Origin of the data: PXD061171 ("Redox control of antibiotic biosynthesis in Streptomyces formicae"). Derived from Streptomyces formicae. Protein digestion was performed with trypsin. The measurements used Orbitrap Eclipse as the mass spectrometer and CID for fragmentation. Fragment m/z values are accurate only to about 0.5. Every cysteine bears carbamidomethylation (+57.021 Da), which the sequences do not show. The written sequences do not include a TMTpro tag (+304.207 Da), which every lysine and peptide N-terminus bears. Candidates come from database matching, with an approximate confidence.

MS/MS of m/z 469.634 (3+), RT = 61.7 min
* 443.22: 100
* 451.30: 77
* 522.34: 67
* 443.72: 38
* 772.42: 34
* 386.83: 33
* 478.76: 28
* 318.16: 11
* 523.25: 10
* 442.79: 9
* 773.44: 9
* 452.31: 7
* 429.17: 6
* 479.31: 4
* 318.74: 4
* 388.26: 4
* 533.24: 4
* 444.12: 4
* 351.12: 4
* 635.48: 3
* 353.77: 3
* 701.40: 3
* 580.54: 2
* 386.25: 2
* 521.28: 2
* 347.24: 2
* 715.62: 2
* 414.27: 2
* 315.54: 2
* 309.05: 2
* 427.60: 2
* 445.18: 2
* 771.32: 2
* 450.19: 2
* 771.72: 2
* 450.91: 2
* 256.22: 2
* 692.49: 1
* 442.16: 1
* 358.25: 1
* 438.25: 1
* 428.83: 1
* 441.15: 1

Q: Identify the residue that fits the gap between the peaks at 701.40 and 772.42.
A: Subtraction gives 71.02, which matches the residue mass of alanine (A) (71.04).

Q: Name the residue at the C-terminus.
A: The residue is lysine (K).

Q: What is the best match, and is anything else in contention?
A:
* EVPAAIAK | 99%

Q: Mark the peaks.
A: 451.30 y1, 522.34 y2, 635.48 y3, 318.16 y3²⁺, 353.77 y4²⁺, 533.24 b2, 701.40 b4, 351.12 b4²⁺, 772.42 b5, 386.83 b5²⁺, 443.22 b6²⁺, 478.76 b7²⁺, 452.31 y1 iso1, 523.25 y2 iso1, 773.44 b5 iso1

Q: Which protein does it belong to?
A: Small ribosomal subunit protein uS5 (rpsE, A0ABY3WLP6), residues 78 to 85.